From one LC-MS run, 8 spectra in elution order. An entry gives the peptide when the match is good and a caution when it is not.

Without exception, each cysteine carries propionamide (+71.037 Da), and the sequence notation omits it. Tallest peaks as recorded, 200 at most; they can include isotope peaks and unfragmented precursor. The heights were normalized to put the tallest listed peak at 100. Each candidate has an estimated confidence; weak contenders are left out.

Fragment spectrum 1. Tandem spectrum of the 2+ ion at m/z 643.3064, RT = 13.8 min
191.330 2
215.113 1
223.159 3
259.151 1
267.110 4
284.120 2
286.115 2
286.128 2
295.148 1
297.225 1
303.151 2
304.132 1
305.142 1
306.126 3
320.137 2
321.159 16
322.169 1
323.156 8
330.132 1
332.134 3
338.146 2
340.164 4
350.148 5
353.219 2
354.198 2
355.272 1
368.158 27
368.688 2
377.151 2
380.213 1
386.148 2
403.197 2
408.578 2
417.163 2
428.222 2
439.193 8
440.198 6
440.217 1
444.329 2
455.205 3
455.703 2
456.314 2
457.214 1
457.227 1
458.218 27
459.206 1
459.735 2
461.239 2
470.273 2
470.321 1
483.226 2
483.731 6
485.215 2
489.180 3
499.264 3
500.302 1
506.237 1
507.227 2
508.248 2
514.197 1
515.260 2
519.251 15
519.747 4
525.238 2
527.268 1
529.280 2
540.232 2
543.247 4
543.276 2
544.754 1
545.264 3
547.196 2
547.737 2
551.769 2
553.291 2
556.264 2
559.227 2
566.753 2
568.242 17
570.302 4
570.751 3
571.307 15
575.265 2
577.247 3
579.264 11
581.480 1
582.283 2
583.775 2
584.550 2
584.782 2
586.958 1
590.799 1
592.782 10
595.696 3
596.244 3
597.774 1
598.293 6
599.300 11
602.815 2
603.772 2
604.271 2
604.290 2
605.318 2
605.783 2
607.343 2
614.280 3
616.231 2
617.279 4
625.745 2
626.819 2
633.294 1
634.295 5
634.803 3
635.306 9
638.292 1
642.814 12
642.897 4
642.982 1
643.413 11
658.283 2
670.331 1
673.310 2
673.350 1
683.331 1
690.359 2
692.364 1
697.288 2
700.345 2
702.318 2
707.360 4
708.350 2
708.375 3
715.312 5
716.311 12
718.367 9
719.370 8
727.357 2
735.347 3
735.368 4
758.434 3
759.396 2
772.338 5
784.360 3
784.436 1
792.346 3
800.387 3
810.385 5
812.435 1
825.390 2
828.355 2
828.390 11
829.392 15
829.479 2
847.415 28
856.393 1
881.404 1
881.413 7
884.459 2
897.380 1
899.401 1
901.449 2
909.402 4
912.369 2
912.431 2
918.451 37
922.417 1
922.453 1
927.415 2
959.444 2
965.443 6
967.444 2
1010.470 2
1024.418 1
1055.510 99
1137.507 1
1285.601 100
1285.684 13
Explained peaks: [(321.159, "y(2)"), (458.218, "y(3)"), (571.307, "y(4)"), (718.367, "y(5)"), (847.415, "y(6)"), (918.451, "y(7)"), (459.735, "y(7)^2+"), (1055.510, "y(8)"), (592.782, "y(9)^2+"), (368.158, "b(3)"), (439.193, "b(4)"), (568.242, "b(5)"), (715.312, "b(6)"), (828.390, "b(7)"), (965.443, "b(8)"), (483.226, "b(8)^2+"), (303.151, "y(2)-H2O"), (304.132, "y(2)-NH3"), (553.291, "y(4)-H2O"), (519.251, "y(8)-H2O^2+"), (583.775, "y(9)-H2O^2+"), (350.148, "b(3)-H2O"), (697.288, "b(6)-H2O"), (810.385, "b(7)-H2O"), (340.164, "a(3)"), (634.295, "precursor-H2O^2+"), (1285.601, "precursor"), (267.110, "int(EH)"), (320.137, "int(EHA-H2O)"), (338.146, "int(EHA)"), (461.239, "int(AEFL)"), (485.215, "int(HAEF)"), (634.803, "precursor-H2O^2+ M+1"), (719.370, "y(5) M+1")]
Assignment: TEHAEFLHCK (near certain)
Matched intensity: 56%; Bonds covered: 8 of 9; Protein match: Dynamin-2 (DNM2, P50570); Location: 78-87

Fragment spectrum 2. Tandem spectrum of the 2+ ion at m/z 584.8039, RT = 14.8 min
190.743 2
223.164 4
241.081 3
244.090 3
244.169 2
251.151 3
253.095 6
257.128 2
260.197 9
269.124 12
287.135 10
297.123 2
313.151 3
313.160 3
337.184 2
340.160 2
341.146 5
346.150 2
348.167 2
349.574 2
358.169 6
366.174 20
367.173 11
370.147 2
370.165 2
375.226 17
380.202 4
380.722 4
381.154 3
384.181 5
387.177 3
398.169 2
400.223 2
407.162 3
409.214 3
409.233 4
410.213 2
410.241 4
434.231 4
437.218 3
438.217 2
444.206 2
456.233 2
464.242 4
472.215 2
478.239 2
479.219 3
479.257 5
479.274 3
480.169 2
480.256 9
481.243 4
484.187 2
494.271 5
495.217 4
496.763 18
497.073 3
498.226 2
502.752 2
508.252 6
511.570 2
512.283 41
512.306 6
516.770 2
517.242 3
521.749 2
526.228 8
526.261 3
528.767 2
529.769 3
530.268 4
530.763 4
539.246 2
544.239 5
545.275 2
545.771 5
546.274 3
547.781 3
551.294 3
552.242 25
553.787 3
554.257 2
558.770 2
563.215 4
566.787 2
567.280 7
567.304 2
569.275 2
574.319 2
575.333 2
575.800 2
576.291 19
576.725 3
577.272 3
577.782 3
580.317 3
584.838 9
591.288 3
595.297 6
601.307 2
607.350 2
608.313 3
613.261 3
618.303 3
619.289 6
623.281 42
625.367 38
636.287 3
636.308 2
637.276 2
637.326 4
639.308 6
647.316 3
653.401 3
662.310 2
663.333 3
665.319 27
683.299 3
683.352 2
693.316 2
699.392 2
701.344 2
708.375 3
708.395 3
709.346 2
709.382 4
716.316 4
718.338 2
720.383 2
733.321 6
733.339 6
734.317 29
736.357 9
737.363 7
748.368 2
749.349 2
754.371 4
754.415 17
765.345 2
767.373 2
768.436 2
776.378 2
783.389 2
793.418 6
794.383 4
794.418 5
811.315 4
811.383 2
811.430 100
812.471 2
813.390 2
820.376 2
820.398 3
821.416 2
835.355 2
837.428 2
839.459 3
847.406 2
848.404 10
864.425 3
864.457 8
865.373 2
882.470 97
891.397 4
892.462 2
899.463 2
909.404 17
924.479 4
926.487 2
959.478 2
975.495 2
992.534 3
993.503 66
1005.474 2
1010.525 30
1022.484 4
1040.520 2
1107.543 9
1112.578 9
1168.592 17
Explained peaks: [(260.197, "y(2)"), (375.226, "y(3)"), (512.283, "y(4)"), (625.367, "y(5)"), (754.415, "y(6)"), (811.430, "y(7)"), (882.470, "y(8)"), (1010.525, "y(9)"), (287.135, "b(3)"), (358.169, "b(4)"), (544.239, "b(6)"), (794.383, "b(8)"), (909.404, "b(9)"), (1022.484, "b(10)"), (494.271, "y(4)-H2O"), (607.350, "y(5)-H2O"), (793.418, "y(7)-H2O"), (864.457, "y(8)-H2O"), (993.503, "y(9)-NH3"), (496.763, "y(9)-H2O^2+"), (547.781, "y(10)-NH3^2+"), (269.124, "b(3)-H2O"), (340.160, "b(4)-H2O"), (341.146, "b(4)-NH3"), (398.169, "b(5)-NH3"), (526.228, "b(6)-H2O"), (639.308, "b(7)-H2O"), (776.378, "b(8)-H2O"), (891.397, "b(9)-H2O"), (1005.474, "b(10)-NH3"), (502.752, "b(10)-H2O^2+"), (575.800, "precursor-H2O^2+"), (576.291, "precursor-NH3^2+"), (1168.592, "precursor"), (251.151, "int(IH)"), (253.095, "int(HD)"), (495.217, "int(EIHD)"), (794.418, "y(7)-H2O M+1")]
Assignment: GTQAGEIHDLK (near certain)
Matched intensity: 51%; Bonds covered: 9 of 10; Protein match: ELKS/Rab6-interacting/CAST family member 1 (ERC1, Q8IUD2); Location: 553-563

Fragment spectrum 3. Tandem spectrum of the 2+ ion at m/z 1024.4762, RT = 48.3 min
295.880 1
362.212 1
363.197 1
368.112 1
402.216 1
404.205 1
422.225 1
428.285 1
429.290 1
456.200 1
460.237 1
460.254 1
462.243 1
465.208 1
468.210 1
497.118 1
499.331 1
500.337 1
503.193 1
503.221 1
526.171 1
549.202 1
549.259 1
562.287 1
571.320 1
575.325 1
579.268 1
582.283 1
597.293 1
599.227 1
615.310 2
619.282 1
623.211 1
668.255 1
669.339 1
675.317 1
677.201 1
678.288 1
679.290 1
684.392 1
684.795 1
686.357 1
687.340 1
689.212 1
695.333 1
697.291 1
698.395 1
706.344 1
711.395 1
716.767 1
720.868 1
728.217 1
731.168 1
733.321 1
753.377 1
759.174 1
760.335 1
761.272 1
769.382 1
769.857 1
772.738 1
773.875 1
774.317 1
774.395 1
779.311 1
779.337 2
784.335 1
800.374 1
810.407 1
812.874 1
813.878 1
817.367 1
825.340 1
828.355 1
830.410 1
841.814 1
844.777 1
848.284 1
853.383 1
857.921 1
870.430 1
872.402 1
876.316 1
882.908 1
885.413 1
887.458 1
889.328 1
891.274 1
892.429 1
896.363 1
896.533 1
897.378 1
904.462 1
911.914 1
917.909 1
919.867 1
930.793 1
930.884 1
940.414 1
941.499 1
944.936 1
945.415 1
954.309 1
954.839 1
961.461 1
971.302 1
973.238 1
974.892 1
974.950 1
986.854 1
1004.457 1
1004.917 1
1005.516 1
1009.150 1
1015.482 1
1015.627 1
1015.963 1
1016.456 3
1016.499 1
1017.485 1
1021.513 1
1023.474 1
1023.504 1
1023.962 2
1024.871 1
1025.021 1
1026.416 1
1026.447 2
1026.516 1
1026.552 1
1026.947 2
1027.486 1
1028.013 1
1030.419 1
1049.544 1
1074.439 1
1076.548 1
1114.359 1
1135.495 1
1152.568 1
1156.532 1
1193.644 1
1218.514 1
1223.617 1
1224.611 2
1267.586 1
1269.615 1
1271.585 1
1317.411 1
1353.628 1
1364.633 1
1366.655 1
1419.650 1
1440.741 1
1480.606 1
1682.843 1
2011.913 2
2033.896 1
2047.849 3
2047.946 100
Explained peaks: [(549.259, "y(5)"), (678.288, "y(6)"), (779.337, "y(7)"), (892.429, "y(8)"), (1005.516, "y(9)"), (1152.568, "y(10)"), (1223.617, "y(11)"), (773.875, "y(14)^2+"), (974.950, "y(18)^2+"), (825.340, "b(8)"), (896.363, "b(9)"), (1156.532, "b(11)"), (1269.615, "b(12)"), (769.857, "b(15)-H2O^2+"), (1015.482, "precursor-H2O^2+"), (1015.963, "precursor-NH3^2+"), (2047.946, "precursor")]
Assignment: VEGTDGHEAFLLTEGSEEK (toss-up)

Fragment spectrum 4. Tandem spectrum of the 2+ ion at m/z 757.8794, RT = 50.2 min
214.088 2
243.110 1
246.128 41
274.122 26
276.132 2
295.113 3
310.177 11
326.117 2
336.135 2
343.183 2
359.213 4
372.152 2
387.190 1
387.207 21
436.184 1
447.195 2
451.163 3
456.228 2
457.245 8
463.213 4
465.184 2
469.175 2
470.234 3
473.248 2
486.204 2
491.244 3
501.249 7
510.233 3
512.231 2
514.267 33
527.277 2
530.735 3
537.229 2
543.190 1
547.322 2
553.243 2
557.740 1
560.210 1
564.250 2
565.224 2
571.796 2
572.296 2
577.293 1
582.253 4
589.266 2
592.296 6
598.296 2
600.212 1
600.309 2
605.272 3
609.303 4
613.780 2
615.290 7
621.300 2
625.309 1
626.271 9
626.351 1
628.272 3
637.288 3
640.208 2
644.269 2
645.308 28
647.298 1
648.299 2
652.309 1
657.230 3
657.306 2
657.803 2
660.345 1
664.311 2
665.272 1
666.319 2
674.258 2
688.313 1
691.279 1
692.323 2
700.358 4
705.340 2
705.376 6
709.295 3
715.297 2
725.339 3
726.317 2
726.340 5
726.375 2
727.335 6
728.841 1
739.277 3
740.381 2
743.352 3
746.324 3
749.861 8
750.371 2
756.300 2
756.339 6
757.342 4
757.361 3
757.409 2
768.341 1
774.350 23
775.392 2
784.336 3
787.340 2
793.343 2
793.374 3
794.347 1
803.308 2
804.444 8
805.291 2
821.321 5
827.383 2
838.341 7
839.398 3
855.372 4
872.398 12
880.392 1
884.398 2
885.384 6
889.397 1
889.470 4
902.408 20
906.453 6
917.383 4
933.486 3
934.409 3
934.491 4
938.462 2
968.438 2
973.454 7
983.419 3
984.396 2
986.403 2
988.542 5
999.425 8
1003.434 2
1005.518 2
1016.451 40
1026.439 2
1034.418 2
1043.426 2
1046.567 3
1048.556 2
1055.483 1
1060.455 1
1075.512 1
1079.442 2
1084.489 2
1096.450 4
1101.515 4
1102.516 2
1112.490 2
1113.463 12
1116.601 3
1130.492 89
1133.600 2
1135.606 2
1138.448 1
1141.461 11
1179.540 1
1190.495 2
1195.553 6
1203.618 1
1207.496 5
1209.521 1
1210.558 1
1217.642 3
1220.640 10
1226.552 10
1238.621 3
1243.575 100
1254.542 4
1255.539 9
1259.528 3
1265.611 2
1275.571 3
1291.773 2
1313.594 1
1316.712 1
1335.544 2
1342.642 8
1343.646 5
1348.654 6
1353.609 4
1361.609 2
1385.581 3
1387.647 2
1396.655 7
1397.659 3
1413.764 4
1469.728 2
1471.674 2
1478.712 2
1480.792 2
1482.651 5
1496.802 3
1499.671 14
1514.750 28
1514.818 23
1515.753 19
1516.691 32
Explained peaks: [(491.244, "y(4)"), (592.296, "y(5)"), (705.376, "y(6)"), (804.444, "y(7)"), (933.486, "y(8)"), (1046.567, "y(9)"), (1133.600, "y(10)"), (1220.640, "y(11)"), (295.113, "b(2)"), (469.175, "b(4)"), (582.253, "b(5)"), (387.190, "y(3)-NH3"), (1203.618, "y(11)-NH3"), (451.163, "b(4)-H2O"), (564.250, "b(5)-H2O"), (647.298, "b(6)-CH4SO")]
Assignment: FM[Oxidation]SSIEVITSQEK (very likely)
Matched intensity: 5%; Bonds covered: 8 of 12; Protein match: Sodium/calcium exchanger 1 (SLC8A1, P32418); Location: 99-111

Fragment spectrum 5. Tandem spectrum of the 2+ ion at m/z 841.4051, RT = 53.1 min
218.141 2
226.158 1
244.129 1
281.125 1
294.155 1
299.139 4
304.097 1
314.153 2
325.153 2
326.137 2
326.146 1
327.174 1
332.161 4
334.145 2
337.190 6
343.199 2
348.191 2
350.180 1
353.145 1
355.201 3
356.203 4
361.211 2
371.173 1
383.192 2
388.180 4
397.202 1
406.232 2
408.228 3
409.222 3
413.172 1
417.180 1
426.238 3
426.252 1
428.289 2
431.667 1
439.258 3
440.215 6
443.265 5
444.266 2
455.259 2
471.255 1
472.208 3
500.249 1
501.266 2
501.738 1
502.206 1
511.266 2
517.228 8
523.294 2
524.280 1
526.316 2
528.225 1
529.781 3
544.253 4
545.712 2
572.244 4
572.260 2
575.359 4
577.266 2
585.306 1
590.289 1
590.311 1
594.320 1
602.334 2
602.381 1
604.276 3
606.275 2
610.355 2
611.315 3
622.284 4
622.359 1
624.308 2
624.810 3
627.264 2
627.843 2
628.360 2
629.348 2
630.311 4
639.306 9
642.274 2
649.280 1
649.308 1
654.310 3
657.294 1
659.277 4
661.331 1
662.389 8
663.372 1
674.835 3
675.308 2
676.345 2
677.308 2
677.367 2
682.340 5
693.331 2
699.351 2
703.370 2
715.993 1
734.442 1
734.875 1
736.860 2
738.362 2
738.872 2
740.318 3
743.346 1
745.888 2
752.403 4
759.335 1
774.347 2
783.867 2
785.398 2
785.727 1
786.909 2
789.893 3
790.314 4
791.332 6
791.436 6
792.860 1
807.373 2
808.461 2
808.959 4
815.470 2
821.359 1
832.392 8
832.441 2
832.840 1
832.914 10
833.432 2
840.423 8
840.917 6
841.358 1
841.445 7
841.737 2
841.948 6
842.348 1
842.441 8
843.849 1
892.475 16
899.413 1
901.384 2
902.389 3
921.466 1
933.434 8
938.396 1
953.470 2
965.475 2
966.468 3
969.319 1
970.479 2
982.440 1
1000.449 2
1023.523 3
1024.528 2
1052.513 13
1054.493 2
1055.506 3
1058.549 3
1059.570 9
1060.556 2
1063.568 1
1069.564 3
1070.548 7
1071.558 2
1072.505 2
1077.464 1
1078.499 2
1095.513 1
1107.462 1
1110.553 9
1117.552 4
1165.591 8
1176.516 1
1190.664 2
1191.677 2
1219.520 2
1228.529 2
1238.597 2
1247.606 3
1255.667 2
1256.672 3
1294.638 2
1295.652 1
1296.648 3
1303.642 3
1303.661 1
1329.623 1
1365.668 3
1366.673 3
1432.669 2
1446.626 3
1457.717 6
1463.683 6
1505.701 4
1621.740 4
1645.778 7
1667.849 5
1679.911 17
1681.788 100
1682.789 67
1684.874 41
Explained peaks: [(406.232, "y(4)"), (682.340, "y(6)"), (892.475, "y(8)"), (1023.523, "y(9)"), (1110.553, "y(10)"), (1247.606, "y(11)"), (624.308, "y(11)^2+"), (674.835, "y(12)^2+"), (1463.683, "y(13)"), (334.145, "b(3)"), (572.244, "b(5)"), (659.277, "b(6)"), (790.314, "b(7)"), (1000.449, "b(9)"), (417.180, "b(4)-H2O"), (982.440, "b(9)-H2O"), (1446.626, "b(13)-H2O"), (759.335, "b(14)-H2O^2+"), (544.253, "a(5)"), (832.392, "precursor-H2O^2+"), (1681.788, "precursor"), (1024.528, "y(9) M+1"), (1682.789, "precursor M+1")]
Assignment: FADTHSMPLFETSAK (very likely)
Matched intensity: 33%; Bonds covered: 8 of 14; Protein match: Ras-related protein Rab-33B (RAB33B, Q9H082); Location: 166-180

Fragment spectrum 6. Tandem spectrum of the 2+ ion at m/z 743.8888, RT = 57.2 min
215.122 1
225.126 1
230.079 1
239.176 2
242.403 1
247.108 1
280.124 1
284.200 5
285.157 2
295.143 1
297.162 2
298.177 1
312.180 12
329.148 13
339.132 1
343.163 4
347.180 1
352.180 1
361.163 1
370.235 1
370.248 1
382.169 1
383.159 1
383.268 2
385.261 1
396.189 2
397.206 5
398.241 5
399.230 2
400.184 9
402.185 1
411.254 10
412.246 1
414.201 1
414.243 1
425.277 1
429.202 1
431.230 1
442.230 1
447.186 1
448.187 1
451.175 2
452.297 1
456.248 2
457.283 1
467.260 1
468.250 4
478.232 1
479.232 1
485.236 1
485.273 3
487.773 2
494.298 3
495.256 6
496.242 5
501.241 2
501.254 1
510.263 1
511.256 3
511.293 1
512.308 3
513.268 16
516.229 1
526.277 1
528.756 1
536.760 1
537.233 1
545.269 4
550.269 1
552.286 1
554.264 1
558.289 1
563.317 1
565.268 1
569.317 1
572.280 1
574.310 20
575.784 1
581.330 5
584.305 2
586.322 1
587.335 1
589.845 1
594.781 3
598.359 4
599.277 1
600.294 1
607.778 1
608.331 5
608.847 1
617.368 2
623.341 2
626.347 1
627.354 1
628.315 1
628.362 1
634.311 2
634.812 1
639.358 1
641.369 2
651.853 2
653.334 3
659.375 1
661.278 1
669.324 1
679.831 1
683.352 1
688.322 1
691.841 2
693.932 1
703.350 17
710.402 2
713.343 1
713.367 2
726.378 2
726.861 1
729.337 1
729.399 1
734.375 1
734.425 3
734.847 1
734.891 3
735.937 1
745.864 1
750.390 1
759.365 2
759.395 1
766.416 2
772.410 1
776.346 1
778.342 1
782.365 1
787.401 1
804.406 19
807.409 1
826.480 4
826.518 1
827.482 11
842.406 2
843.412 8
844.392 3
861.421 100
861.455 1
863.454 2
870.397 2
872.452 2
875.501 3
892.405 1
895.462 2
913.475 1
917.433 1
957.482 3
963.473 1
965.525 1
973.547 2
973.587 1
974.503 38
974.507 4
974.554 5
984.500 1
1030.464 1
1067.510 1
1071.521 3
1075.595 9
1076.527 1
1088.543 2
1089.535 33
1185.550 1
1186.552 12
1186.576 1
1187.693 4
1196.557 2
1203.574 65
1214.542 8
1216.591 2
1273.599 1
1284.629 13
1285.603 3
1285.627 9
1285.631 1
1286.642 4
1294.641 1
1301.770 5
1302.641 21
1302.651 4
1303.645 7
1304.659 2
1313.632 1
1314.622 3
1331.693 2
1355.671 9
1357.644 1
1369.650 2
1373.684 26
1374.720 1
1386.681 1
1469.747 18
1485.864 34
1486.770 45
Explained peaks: [(804.406, "y(8)"), (861.421, "y(9)"), (431.230, "y(9)^2+"), (1089.535, "y(11)"), (545.269, "y(11)^2+"), (1203.574, "y(12)"), (1302.641, "y(13)"), (284.200, "b(3)"), (398.241, "b(4)"), (626.347, "b(6)"), (683.352, "b(7)"), (787.401, "y(8)-NH3"), (843.412, "y(9)-H2O"), (844.392, "y(9)-NH3"), (1071.521, "y(11)-H2O"), (536.760, "y(11)-NH3^2+"), (1185.550, "y(12)-H2O"), (1186.552, "y(12)-NH3"), (1284.629, "y(13)-H2O"), (1285.603, "y(13)-NH3"), (608.331, "b(6)-H2O"), (370.248, "a(4)"), (734.891, "precursor-H2O^2+"), (1486.770, "precursor"), (329.148, "int(GPSS)"), (1285.627, "y(13)-H2O M+1"), (1285.631, "y(13)-H2O M+1"), (1303.645, "y(13) M+1"), (1304.659, "y(13) M+2")]
Assignment: ALVNMPGPSSESLGK (very likely)
Matched intensity: 44%; Bonds covered: 5 of 14; Protein match: Exonuclease V (EXO5, Q9H790); Location: 39-53

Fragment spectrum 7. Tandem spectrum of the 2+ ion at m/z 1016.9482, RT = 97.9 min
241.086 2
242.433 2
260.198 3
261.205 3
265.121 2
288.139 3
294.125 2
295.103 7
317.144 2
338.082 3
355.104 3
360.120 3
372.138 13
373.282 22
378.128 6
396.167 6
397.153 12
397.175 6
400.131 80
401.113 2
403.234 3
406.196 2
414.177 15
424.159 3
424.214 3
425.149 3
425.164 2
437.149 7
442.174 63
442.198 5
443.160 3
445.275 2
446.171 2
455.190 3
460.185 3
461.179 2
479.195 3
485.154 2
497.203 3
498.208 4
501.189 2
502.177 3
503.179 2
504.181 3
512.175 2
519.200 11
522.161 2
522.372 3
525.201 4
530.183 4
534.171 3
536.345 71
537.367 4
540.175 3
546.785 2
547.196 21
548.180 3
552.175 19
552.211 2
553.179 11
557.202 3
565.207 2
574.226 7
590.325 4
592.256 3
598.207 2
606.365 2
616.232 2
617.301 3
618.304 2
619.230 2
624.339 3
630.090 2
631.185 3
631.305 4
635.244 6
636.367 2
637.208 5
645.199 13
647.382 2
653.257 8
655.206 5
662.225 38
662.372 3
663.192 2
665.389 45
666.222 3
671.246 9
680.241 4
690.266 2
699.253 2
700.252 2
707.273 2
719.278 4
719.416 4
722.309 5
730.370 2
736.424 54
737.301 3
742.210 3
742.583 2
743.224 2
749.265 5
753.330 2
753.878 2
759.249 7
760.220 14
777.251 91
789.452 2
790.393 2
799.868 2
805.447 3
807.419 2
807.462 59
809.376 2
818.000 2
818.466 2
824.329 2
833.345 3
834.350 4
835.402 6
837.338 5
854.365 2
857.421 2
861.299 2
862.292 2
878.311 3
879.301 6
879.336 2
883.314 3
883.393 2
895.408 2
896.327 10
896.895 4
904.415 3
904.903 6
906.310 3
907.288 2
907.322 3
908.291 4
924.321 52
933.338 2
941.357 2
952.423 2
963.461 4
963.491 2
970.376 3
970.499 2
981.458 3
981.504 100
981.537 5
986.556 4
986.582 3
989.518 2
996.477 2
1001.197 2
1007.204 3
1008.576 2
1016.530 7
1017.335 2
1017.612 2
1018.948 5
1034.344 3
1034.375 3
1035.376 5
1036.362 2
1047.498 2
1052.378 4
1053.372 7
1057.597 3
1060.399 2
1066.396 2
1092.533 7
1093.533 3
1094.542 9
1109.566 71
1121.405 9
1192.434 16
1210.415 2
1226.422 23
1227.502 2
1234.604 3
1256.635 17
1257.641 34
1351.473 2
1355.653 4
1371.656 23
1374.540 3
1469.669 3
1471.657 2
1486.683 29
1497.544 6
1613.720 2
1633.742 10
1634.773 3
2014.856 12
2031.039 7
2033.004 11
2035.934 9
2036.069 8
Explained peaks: [(260.198, "y(2)"), (373.282, "y(3)"), (536.345, "y(4)"), (665.389, "y(5)"), (736.424, "y(6)"), (807.462, "y(7)"), (981.504, "y(8)"), (1109.566, "y(9)"), (1256.635, "y(10)"), (1371.656, "y(11)"), (1486.683, "y(12)"), (1633.742, "y(13)"), (904.415, "y(14)^2+"), (400.131, "b(3)"), (547.196, "b(4)"), (662.225, "b(5)"), (777.251, "b(6)"), (924.321, "b(7)"), (1052.378, "b(8)"), (1226.422, "b(9)"), (1497.544, "b(12)"), (647.382, "y(5)-H2O"), (789.452, "y(7)-H2O"), (963.491, "y(8)-H2O"), (1092.533, "y(9)-NH3"), (1469.669, "y(12)-NH3"), (895.408, "y(14)-H2O^2+"), (952.423, "y(15)-H2O^2+"), (645.199, "b(5)-NH3"), (759.249, "b(6)-H2O"), (760.220, "b(6)-NH3"), (906.310, "b(7)-H2O"), (907.288, "b(7)-NH3"), (1034.375, "b(8)-H2O"), (1351.473, "b(11)-NH3"), (372.138, "a(3)"), (519.200, "a(4)"), (896.327, "a(7)"), (378.128, "int(FDD)"), (406.196, "int(EYL)"), (437.149, "int(CFD)"), (446.171, "int(CAAE)"), (525.201, "int(FDDF)"), (552.175, "int(CFDD)"), (565.207, "int(DFQC)"), (553.179, "int(CFDD) M+1"), (1093.533, "y(9)-NH3 M+1")]
Assignment: [Gln->pyro-Glu]-QNCFDDFQCAAEYLIK (near certain)
Matched intensity: 61%; Bonds covered: 13 of 15; Protein match: Prolyl endopeptidase (PREP, P48147); Location: 524-539

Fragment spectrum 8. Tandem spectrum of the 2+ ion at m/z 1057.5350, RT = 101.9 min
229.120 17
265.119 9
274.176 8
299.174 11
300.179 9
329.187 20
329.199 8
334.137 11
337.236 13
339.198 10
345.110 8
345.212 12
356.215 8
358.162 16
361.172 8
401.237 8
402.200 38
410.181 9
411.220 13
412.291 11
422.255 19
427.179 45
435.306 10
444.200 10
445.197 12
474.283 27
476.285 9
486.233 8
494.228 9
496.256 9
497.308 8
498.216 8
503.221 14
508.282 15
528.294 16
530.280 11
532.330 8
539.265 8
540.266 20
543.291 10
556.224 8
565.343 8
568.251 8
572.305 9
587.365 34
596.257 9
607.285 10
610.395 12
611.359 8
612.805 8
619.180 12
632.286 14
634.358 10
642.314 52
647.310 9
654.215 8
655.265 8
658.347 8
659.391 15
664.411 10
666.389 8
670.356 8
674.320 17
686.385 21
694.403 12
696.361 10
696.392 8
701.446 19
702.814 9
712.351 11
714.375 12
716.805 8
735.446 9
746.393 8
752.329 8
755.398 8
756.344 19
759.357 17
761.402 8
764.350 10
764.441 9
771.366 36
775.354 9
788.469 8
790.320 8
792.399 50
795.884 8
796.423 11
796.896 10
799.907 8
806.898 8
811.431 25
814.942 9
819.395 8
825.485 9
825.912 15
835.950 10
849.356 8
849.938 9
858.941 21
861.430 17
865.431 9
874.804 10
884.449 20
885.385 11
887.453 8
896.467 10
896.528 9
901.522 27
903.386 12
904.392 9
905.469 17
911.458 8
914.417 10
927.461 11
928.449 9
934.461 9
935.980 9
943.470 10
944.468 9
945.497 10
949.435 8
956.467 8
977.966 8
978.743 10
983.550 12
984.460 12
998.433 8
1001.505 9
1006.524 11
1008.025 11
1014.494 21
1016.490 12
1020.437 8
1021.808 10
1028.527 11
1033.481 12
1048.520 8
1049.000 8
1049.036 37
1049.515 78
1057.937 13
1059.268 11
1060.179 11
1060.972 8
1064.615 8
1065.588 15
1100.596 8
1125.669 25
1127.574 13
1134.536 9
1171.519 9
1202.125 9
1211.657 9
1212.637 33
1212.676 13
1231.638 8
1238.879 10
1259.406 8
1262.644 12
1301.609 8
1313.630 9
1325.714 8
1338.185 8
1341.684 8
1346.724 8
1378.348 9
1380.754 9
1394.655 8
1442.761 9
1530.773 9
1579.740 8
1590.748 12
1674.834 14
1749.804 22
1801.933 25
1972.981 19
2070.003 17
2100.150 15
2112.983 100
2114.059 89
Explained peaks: [(474.283, "y(3)"), (587.365, "y(4)"), (901.522, "y(7)"), (1211.657, "y(9)"), (943.470, "y(15)^2+"), (229.120, "b(2)"), (358.162, "b(3)"), (445.197, "b(4)"), (903.386, "b(8)"), (934.461, "y(15)-H2O^2+"), (427.179, "b(4)-H2O"), (540.266, "b(5)-H2O"), (756.344, "b(7)-H2O"), (885.385, "b(8)-H2O"), (1048.520, "precursor-H2O^2+"), (1049.000, "precursor-NH3^2+"), (904.392, "b(8) M+1")]
Assignment: DLESIDTEFYNSLIWIR (very likely)
Matched intensity: 12%; Bonds covered: 7 of 16; Protein match: NEDD4-like E3 ubiquitin-protein ligase WWP1 (WWP1, Q9H0M0); Location: 695-711

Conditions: The biological source of the sample is Homo sapiens. The proteins underwent trypsin digestion. Instrument for these spectra: timsTOF Pro.